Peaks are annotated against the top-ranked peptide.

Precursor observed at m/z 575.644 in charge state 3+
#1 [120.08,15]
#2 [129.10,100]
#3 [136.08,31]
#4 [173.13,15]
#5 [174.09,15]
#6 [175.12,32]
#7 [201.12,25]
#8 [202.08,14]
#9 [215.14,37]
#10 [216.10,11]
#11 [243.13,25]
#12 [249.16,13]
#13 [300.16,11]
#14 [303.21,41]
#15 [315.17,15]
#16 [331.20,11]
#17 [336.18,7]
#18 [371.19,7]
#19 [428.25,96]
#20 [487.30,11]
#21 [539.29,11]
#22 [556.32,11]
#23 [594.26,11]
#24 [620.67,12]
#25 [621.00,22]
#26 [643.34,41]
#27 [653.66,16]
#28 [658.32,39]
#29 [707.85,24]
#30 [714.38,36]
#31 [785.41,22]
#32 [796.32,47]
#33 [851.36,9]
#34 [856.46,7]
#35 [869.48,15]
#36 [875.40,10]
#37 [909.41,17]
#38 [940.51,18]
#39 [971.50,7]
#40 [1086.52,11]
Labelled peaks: y3 +PSK at 331.20, y4 +P at 428.25, y5 +Q at 556.32, y6 +S at 643.34, y7 +A at 714.38, y8 +A at 785.41, y9 +A at 856.46, b4 at 371.19, b9 at 869.48, b10 +A at 940.51, y1-H2O at 129.10, y5-NH3 at 539.29, GEL internal at 300.16
Potential peptides:
1. AGELKVVN[+0.9840]GAAASQPPSK | 0.85
2. anything else | 0.15
Chemical formula: C74H125N21O26 | Theoretical neutral mass: 1723.9105 Da | Backbone bonds with an ion: 8 of 17 | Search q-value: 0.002 | Protein match: Splicing factor 3B subunit 1 (Sf3b1, Q99NB9) | Location: 178-195 | Taxon: Mus musculus | Observed mass: 1723.910 Da

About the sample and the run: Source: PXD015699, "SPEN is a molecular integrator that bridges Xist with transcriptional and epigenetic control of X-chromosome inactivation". The biological material was derived from Mus musculus. Sample details: material: nuclear extract; extract: GFP-trap immunoprecipitate. Digestion protease: trypsin. Spectra were recorded on Q Exactive HF-X using HCD fragmentation.